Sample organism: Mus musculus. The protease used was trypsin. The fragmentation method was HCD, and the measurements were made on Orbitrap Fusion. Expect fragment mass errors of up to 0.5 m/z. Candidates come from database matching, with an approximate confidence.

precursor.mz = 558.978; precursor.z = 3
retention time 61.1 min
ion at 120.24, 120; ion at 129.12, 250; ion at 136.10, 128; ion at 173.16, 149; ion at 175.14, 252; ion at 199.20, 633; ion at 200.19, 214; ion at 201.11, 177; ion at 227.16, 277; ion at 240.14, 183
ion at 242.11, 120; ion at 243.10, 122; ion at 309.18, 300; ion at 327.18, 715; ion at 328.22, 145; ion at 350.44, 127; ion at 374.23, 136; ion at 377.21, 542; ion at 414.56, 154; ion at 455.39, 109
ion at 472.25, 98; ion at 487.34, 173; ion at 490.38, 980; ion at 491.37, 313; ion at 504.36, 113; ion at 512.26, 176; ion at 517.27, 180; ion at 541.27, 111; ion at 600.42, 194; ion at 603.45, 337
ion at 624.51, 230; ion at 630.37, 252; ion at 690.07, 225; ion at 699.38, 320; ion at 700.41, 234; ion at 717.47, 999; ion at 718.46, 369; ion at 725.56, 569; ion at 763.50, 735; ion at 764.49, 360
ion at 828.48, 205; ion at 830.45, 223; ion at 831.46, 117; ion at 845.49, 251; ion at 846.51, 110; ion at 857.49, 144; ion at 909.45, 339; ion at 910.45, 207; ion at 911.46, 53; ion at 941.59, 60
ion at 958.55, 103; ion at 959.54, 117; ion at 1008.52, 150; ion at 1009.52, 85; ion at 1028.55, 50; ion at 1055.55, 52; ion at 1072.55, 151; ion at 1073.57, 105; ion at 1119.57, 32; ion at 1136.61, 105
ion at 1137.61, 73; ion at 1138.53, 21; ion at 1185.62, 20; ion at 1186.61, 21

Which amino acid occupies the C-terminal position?
R, that is, arginine.

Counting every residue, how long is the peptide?
14 residues long.

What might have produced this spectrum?
1. KEQMISLQNLLTTR	high, 99%

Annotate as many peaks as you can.
175.14 is y1, 377.21 is y3, 490.38 is y4, 603.45 is y5, 717.47 is y6, 845.49 is y7, 517.27 is b4, 630.37 is b5, 830.45 is b7, 1072.55 is b9, 1185.62 is b10, 472.25 is y4-H2O, 828.48 is y7-NH3, 1028.55 is y9-NH3, 240.14 is b2-H2O, 699.38 is b6-H2O, 1055.55 is b9-NH3, 958.55 is b8 or y8, 491.37 is y4 M+1, 718.46 is y6 M+1, 831.46 is b7 M+1, 846.51 is y7 M+1, 1073.57 is b9 M+1